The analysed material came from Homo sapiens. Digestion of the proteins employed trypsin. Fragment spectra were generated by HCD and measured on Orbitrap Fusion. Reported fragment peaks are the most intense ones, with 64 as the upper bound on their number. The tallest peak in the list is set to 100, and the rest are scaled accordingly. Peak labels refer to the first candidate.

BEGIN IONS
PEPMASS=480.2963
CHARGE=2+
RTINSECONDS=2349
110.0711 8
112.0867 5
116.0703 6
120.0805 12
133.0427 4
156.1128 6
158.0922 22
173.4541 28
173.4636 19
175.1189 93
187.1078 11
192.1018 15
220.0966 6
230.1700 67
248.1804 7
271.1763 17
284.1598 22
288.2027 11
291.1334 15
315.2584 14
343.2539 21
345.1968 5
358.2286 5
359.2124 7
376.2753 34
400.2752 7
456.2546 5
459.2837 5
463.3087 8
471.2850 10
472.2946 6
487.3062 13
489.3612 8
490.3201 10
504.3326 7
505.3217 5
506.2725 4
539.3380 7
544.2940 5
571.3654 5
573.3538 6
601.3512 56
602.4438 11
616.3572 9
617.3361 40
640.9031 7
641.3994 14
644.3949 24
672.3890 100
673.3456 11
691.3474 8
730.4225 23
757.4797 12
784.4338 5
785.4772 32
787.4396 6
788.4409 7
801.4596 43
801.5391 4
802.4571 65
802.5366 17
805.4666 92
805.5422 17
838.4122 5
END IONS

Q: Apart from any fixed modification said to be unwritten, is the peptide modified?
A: Yes, this peptide has a TMT 6/10/11-plex tag on the N-terminus.

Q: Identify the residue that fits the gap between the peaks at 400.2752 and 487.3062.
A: Here the gap is 87.0310, a match for serine (S) with its residue mass of 87.0320.

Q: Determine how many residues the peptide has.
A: 7 residues long.

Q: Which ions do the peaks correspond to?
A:
- y1 +R, 175.1189
- y2 +L, 288.2027
- y6, 617.3361
- b1 +(tmt)-I, 343.2539
- b2 +G, 400.2752
- b3 +S, 487.3062
- b4 +N, 601.3512
- b5 +A, 672.3890
- b6 +L, 785.4772
- y1-NH3, 158.0922
- y2-NH3, 271.1763
- y4-NH3, 456.2546
- a1, 315.2584
- a4, 573.3538
- a5, 644.3949
- a6, 757.4797
- p-H2O(2+), 471.2850
- Imm-R-NH3, 112.0867
- cleaved tag, 230.1700

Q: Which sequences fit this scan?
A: (tmt)-IGSNALR
Confidence: 0.99

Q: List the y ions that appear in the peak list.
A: y1, y2 and y6.

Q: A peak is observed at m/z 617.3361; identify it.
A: That peak, m/z 617.3361, is y6: the last 6 residues (GSNALR), charge 1+.

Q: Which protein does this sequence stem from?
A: Acrosin (ACR, P10323), residues 289 to 295.